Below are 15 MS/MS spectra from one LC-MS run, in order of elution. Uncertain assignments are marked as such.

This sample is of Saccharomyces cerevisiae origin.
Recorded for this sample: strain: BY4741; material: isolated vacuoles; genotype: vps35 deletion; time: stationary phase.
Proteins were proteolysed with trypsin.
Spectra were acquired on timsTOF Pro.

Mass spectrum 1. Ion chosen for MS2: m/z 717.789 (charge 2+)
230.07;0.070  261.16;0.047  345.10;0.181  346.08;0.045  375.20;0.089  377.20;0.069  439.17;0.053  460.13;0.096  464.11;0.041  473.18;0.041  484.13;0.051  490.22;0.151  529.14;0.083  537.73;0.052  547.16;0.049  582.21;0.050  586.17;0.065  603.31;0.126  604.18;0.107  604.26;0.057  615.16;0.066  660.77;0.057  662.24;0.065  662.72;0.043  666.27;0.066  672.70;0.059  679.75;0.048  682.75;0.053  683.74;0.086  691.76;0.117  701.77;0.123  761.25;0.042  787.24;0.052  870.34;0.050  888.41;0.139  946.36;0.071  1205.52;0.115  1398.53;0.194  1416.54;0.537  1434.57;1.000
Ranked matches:
1) NDDDSGNNLDNNK, near certain, 99%
Modified residues: none
Theoretical neutral mass: 1433.5655 Da
Explained intensity: 53%
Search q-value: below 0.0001
Protein match: Sterol esterase 2 (YEH2, Q07950)
Annotation: b2 230.07; y2 261.16; b3 345.10; y3 375.20; b4 460.13; y4 490.22; b5-H2O 529.14; b5 547.16; b6-H2O 586.17; y5 603.31; b6 604.18; y12 2+ 660.77; y8 888.41; y11 1205.52; precursor 1434.57

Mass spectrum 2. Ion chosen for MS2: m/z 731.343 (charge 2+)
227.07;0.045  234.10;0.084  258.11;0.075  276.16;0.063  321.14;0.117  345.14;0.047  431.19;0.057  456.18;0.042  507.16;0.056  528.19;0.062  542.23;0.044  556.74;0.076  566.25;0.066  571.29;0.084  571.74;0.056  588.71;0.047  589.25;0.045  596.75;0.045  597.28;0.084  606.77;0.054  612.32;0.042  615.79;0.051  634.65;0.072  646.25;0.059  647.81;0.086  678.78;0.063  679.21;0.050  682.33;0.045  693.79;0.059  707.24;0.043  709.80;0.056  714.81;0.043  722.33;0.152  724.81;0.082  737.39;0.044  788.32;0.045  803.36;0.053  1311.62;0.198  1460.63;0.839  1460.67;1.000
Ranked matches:
1) EDQTNSKPAAVSTN, toss-up, 60%
2) other, toss-up, 40%
Annotation: b2-H2O 227.07; y2 234.10; y3 321.14; a3 345.14; b4-H2O 456.18; b11 2+ 571.29; precursor-H2O 2+ 722.33; b7 803.36; b13-H2O 1311.62

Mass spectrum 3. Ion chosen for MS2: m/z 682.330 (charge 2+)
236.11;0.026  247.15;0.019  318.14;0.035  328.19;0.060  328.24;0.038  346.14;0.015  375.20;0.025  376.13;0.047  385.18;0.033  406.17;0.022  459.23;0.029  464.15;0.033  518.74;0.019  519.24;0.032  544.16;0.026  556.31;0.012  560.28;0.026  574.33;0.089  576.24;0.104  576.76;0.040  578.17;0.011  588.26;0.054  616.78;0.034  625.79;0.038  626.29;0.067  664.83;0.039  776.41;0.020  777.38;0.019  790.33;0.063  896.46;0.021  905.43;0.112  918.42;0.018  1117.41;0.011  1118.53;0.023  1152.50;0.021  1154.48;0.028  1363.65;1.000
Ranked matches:
1) LVDMESDKAEAR, near certain, 99%
Modified residues: none
Theoretical neutral mass: 1362.6449 Da
Explained intensity: 67%
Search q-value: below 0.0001
Protein match: Protein GCN20 (GCN20, P43535)
Annotation: b3 328.19; y3 375.20; b4 459.23; y9 2+ 518.74; y5-H2O 556.31; y5 574.33; b5 588.26; y11-H2O 2+ 616.78; y11 2+ 625.79; b7 790.33; y8 905.43; b8 918.42; precursor 1363.65

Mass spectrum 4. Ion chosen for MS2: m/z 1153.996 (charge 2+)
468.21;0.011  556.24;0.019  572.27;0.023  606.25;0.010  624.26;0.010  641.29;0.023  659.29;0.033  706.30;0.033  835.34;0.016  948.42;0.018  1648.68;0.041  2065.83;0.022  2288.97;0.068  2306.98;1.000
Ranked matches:
1) QIDGASSPSSNEDALESDNNEK, very likely, 90%
Modified residues: none
Theoretical neutral mass: 2305.9782 Da
Explained intensity: 92%
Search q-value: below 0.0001
Protein match: Polyamine transporter 3 (TPO3, Q06451)
Annotation: b5-NH3 468.21; b6 572.27; b7-H2O 641.29; b7 659.29; y6 706.30; y7 835.34; y8 948.42; y15 1648.68; y20 2065.83; precursor 2306.98

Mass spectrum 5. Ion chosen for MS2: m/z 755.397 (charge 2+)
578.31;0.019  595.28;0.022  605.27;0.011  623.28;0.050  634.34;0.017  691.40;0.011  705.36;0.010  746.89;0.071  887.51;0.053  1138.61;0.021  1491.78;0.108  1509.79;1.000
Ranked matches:
1) EIENHPVISGSISK, very likely, 90%
Modified residues: none
Theoretical neutral mass: 1508.7835 Da
Explained intensity: 91%
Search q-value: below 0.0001
Protein match: Intermembrane lipid transfer protein VPS13 (VPS13, Q07878)
Annotation: y6 578.31; a5 595.28; b5-H2O 605.27; b5 623.28; y12 2+ 634.34; y7 691.40; precursor-NH3 2+ 746.89; y9 887.51; y11 1138.61; precursor 1509.79

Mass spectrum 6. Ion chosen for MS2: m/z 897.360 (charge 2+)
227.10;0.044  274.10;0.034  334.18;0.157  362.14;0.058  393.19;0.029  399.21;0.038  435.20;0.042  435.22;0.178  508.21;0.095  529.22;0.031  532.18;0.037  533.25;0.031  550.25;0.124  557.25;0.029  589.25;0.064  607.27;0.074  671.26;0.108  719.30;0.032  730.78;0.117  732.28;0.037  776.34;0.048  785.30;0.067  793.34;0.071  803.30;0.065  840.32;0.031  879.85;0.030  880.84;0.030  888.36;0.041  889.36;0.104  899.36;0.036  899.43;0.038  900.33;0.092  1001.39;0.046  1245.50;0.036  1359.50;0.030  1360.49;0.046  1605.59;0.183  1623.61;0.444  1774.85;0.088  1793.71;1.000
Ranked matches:
1) GIYTDGGETDNYDMDK, near certain, 99%
Modified residues: none
Theoretical neutral mass: 1792.7098 Da
Explained intensity: 77%
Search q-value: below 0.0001
Protein match: Spindle pole body assembly component MPS3 (MPS3, P47069)
Annotation: b3 334.18; b4 435.22; y4 508.21; b5 550.25; b6-H2O 589.25; b6 607.27; y12-H2O 2+ 671.26; y13 2+ 730.78; y6 785.30; b8 793.34; y14-H2O 2+ 803.30; precursor-H2O 2+ 888.36; y7 900.33; y8 1001.39; y12 1359.50; y12 iso1 1360.49; y14-H2O 1605.59; y14 1623.61; precursor 1793.71

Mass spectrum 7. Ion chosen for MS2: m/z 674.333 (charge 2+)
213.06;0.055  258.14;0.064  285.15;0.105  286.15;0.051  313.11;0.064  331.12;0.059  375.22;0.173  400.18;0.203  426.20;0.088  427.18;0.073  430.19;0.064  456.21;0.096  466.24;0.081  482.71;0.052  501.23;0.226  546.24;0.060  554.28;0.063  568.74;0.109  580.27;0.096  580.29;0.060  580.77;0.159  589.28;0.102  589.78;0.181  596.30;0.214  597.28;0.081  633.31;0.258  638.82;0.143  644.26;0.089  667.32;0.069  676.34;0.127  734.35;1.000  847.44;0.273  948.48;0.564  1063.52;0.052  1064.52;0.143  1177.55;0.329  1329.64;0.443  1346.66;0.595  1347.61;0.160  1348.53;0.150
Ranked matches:
1) AVNDTITEEVEK, near certain, 99%
Modified residues: none
Theoretical neutral mass: 1346.6565 Da
Explained intensity: 59%
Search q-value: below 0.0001
Protein match: Ubiquitin carboxyl-terminal hydrolase 13 (UBP13, P38187)
Annotation: y2-H2O 258.14; b3 285.15; y3 375.22; b4 400.18; y8-NH3 2+ 466.24; b5 501.23; y10-H2O 2+ 580.27; y10-NH3 2+ 580.77; y10 2+ 589.28; b6-H2O 596.30; b6-NH3 597.28; y5 633.31; y11 2+ 638.82; y6 734.35; y7 847.44; y8 948.48; y9 1063.52; y10 1177.55

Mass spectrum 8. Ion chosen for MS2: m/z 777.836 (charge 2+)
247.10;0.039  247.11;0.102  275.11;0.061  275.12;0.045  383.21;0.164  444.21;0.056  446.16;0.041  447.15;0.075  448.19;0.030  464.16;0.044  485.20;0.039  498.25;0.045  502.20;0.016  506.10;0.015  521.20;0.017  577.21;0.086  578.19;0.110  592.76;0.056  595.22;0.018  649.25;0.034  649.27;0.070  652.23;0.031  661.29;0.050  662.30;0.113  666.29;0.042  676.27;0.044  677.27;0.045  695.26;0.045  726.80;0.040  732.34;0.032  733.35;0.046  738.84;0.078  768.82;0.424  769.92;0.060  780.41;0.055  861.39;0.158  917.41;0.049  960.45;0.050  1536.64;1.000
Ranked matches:
1) QYGDMVEAYDHAR, very likely, 90%
Modified residues: none
Theoretical neutral mass: 1553.6569 Da
Explained intensity: 37%
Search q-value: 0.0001
Protein match: Small ribosomal subunit protein mS23 (RSM25, P40496)
Annotation: y3 383.21; b4-H2O 446.16; b4-NH3 447.15; b5-H2O 577.21; b5-NH3 578.19; b5 595.22; y5 661.29; b6-H2O 676.27; b6-NH3 677.27; y6 732.34; precursor-H2O 2+ 768.82; y7 861.39; y8 960.45

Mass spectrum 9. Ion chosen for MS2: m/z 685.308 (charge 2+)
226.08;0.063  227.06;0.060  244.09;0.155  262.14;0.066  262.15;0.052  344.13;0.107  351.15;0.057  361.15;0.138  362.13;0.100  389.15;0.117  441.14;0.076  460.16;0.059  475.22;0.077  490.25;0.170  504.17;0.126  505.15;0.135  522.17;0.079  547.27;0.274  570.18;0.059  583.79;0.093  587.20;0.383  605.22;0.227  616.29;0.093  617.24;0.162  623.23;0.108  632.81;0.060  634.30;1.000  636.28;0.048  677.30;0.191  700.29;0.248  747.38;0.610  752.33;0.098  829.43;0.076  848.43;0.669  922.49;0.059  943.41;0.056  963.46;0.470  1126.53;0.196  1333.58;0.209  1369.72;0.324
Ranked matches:
1) ENYDTLSGDLDK, near certain, 99%
Modified residues: none
Theoretical neutral mass: 1368.6045 Da
Explained intensity: 63%
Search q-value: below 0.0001
Protein match: Origin recognition complex subunit 3 (ORC3, P54790)
Annotation: b2-H2O 226.08; b2-NH3 227.06; b2 244.09; y2 262.14; b3-H2O 389.15; y4 490.25; b4-H2O 504.17; b4-NH3 505.15; b4 522.17; y5 547.27; b5-H2O 605.22; y6-H2O 616.29; b5 623.23; y6 634.30; y7 747.38; y8 848.43; y9 963.46; y10 1126.53

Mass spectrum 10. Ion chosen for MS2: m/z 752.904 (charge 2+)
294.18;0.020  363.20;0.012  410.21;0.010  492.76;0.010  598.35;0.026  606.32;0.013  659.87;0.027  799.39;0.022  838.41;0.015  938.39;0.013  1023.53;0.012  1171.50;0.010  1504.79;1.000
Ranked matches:
1) GEIERDVIALDFK, very likely, 90%
Modified residues: none
Theoretical neutral mass: 1503.7933 Da
Explained intensity: 91%
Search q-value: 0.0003
Protein match: Protein FMP52, mitochondrial (FMP52, P40008)
Annotation: y2 294.18; b11 2+ 606.32; y11 2+ 659.87; b7 799.39; precursor 1504.79

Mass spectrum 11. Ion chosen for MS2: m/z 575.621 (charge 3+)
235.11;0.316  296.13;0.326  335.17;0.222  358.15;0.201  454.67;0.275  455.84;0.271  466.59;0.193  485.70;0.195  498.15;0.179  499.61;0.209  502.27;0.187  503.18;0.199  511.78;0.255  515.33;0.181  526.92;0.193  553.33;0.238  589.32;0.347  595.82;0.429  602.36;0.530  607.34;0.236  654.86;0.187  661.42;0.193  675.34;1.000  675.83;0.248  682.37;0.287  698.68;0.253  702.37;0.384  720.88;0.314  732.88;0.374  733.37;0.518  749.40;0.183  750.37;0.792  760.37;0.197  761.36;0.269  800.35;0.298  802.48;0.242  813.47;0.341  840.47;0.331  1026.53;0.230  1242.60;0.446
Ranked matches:
1) DFIC[Carbamidomethyl]SVYTHSLNLR, very likely, 90%
Modified residues: carbamidomethylation on C4
Theoretical neutral mass: 1723.8352 Da
Explained intensity: 21%
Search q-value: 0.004
Protein match: U1 SNP1-associating protein 1 (USA1, Q03714)
Annotation: a2 235.11; y8 2+ 502.27; y4 515.33; y5 602.36; y11 2+ 675.34; y7 840.47

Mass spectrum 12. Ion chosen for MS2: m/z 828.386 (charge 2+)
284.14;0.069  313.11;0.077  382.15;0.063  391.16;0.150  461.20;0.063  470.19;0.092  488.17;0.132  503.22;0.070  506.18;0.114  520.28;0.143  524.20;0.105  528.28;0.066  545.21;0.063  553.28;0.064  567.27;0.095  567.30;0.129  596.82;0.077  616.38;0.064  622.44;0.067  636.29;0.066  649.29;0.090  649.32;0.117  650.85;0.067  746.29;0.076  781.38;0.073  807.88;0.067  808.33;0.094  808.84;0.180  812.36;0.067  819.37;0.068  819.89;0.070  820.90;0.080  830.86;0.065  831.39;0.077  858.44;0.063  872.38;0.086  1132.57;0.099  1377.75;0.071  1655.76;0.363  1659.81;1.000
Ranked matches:
1) GSYTDPWTVEEMIK, toss-up, 60%
2) other, toss-up, 40%
Annotation: b4-H2O 391.16; b5-H2O 506.18; y4 520.28; b5 524.20; y5 649.32; precursor-H2O 2+ 819.37; y9 1132.57; precursor 1655.76

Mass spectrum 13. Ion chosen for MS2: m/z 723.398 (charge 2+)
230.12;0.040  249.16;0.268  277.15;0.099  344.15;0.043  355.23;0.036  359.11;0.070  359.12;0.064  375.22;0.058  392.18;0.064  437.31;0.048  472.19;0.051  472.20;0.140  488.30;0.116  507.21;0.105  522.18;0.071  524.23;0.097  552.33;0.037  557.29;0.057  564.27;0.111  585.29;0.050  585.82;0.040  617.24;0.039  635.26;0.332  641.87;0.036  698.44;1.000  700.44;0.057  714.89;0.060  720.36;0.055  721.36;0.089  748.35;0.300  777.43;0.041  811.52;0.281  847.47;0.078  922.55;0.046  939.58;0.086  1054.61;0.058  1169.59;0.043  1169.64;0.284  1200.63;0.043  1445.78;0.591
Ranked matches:
1) YIDDQIPILIDK, near certain, 99%
Modified residues: none
Theoretical neutral mass: 1444.7813 Da
Explained intensity: 79%
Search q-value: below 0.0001
Protein match: GPI ethanolamine phosphate transferase 1 (MCD4, P36051)
Annotation: a2 249.16; b2 277.15; internal IDD 344.15; y3 375.22; b3 392.18; internal IPIL 437.31; internal IDDQ 472.20; y4 488.30; b4 507.21; b5 635.26; y11 2+ 641.87; y6 698.44; precursor-NH3 2+ 714.89; a6 720.36; b6 748.35; y7 811.52; y8-NH3 922.55; y8 939.58; y9 1054.61; y10 1169.64; precursor 1445.78

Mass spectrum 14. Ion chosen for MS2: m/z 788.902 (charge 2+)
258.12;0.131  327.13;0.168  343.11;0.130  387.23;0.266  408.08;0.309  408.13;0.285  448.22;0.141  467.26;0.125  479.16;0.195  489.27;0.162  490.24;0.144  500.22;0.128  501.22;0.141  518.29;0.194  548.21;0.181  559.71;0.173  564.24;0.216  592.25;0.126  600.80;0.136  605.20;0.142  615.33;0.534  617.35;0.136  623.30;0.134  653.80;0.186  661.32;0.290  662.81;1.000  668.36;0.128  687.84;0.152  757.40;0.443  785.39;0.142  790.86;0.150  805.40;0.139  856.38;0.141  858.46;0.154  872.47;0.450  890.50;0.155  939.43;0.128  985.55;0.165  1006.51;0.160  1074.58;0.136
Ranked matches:
1) MEM[Oxidation]ALLSGIPEEIK, toss-up, 55%
2) M[Oxidation]EMALLSGIPEEIK, long shot, 30%
Protein match: Chromatin structure-remodeling complex subunit RSC9 (RSC9, Q03124)
Annotation, taking the likeliest candidate: b3 408.13; b4 479.16; y4 518.29; b5 592.25; y5 615.33; b8-CH4SO 785.39; y8 872.47; y9 985.55

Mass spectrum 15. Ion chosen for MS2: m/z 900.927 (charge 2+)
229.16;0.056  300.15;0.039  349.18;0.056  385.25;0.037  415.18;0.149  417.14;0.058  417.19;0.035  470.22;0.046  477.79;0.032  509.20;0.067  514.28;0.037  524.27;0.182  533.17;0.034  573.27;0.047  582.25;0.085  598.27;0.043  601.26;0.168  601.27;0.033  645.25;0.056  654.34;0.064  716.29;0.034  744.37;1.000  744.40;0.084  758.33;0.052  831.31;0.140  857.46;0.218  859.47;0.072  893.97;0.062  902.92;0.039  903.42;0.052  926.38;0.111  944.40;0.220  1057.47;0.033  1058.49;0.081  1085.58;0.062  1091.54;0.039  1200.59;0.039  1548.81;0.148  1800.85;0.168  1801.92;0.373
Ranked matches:
1) ADIDWDDIIPEEELK, near certain, 99%
Modified residues: none
Theoretical neutral mass: 1799.8465 Da
Explained intensity: 58%
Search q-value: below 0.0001
Protein match: Chromo domain-containing protein 1 (CHD1, P32657)
Annotation: b3 300.15; b4 415.18; internal DWD 417.14; a5 573.27; internal PEEEL 598.27; b5 601.26; b6 716.29; y6 744.37; b7 831.31; y7 857.46; b8-H2O 926.38; b8 944.40; b9 1057.47; y9 1085.58; y10 1200.59; precursor 1800.85